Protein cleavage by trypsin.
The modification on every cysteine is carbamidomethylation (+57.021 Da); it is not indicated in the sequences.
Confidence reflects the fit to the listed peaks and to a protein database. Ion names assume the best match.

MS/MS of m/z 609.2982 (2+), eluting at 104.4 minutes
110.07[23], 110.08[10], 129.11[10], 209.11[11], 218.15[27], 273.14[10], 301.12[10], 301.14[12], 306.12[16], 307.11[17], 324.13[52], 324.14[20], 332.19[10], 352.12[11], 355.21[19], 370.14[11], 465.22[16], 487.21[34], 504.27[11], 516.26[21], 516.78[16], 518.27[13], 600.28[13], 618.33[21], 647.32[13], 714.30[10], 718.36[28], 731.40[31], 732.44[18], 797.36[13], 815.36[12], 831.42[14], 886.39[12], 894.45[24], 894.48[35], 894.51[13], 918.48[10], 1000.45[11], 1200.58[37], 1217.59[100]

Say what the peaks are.
324.13: b3
894.48: y8
731.40: y7
218.15: y2
110.07: Imm-H
618.33: y6
516.26: y9++
306.12: b3-H2O
600.28: b5
797.36: b7-H2O
815.36: b7
301.14: y6-NH3++
886.39: b8
1000.45: b9
504.27: y5
714.30: b6
332.19: y3

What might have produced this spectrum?
  DAHYLNTANAK (confidence 99%)

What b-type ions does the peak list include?
b3, b5, b6, b7, b8 and b9.

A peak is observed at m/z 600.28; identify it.
Assignment for m/z 600.28: b5, i.e. the first 5 residues (DAHYL), charge 1+.

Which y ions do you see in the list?
y2, y3, y5, y6, y7, y8 and y9.

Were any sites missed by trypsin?
No site was missed.